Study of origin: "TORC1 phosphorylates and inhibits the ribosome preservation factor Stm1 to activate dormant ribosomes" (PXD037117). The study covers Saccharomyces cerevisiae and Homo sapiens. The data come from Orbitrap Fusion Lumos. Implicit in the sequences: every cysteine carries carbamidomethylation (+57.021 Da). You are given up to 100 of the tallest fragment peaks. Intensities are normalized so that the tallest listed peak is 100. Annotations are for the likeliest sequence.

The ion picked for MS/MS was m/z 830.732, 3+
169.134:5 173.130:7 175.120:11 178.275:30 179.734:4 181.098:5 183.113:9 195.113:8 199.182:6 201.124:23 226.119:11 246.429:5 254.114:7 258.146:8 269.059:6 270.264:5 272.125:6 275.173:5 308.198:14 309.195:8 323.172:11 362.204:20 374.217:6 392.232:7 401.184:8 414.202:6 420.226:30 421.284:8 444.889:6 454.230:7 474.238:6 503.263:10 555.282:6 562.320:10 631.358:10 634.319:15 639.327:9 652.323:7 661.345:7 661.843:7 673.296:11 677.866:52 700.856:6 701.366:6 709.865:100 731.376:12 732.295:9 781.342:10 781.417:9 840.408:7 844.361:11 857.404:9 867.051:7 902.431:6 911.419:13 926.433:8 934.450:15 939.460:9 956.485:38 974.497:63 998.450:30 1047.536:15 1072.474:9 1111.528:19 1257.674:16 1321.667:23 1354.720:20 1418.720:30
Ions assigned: none made
Proposed peptide: no peptide assigned
Observed mass: 2489.174 Da